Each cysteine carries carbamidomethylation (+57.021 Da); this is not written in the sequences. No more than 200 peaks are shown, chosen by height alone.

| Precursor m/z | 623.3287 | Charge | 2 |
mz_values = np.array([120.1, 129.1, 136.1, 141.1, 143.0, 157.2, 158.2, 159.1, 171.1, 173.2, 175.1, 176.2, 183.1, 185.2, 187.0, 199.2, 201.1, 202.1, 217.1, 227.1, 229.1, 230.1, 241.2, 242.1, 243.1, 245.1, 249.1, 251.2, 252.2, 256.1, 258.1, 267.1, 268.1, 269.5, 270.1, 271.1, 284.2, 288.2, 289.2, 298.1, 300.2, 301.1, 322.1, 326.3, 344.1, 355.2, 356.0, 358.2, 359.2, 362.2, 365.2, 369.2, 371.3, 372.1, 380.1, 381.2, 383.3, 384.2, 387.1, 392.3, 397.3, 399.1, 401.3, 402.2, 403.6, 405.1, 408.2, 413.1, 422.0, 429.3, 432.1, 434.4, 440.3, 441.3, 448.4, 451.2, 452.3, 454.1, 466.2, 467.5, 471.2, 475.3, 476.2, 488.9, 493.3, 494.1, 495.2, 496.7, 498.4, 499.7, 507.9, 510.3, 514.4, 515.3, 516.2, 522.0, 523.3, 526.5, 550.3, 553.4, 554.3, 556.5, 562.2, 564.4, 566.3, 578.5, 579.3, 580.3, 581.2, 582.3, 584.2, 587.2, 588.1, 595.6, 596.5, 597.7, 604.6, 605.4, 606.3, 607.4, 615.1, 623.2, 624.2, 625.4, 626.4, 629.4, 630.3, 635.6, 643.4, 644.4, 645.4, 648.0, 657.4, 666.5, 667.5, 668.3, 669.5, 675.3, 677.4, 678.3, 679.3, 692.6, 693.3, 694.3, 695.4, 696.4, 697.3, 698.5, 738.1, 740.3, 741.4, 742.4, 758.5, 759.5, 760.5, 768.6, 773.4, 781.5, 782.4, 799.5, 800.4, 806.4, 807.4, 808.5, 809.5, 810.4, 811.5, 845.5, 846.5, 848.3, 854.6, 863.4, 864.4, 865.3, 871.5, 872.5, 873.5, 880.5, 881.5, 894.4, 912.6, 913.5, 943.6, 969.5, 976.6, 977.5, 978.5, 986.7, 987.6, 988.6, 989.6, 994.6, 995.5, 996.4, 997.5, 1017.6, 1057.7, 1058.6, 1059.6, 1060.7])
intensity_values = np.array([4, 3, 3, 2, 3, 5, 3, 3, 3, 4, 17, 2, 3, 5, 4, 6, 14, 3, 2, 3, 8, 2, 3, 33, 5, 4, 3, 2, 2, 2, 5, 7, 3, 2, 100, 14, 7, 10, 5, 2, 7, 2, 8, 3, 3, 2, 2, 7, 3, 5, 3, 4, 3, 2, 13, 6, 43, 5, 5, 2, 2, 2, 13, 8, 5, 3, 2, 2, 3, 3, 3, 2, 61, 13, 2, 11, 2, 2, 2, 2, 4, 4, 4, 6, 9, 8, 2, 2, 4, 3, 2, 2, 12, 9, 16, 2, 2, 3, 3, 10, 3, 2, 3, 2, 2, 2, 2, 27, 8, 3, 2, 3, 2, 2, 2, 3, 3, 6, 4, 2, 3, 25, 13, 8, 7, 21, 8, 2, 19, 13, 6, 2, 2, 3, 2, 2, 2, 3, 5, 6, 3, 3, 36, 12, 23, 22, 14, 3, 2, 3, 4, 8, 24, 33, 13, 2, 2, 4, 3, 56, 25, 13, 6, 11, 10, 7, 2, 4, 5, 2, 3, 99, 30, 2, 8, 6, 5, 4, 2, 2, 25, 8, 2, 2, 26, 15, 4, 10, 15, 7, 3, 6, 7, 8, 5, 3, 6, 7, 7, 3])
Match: (fo)-AGLLGLLEEM(ox)R
Estimated confidence: very likely, 90%
Chemical formula: C53H92N14O18S
Calculated monoisotopic mass: 1244.6435 Da
Bond coverage: 8 of 10
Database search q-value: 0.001
Observed mass: 1244.643 Da
Stretches of unproven order: A1-L3
Marked peaks:
129.1  a2
175.1  y1
242.1  a3
252.2  b3-H2O
270.1  b3
322.1  y2
383.3  b4
384.2  b4 isotope
440.3  b5
441.3  b5 isotope
451.2  y3
452.3  y3 isotope
553.4  b6
554.3  b6 isotope
580.3  y4
581.2  y4 isotope
666.5  b7
675.3  y5-H2O
693.3  y5
694.3  y5 isotope
806.4  y6
807.4  y6 isotope
863.4  y7
864.4  y7 isotope
976.6  y8
977.5  y8 isotope

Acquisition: Sampled organism(s): Homo sapiens. Sample conditions: material: skeletal muscle biopsy; clinical group: healthy (no neuromuscular disorder); extract: whole tissue protein lysate, tryptic digest. Enzyme used for proteolysis: trypsin. The peptide ions were fragmented by HCD; the mass spectrometer was Orbitrap Fusion Lumos. The fragment scans are low resolution (about ±0.5 m/z).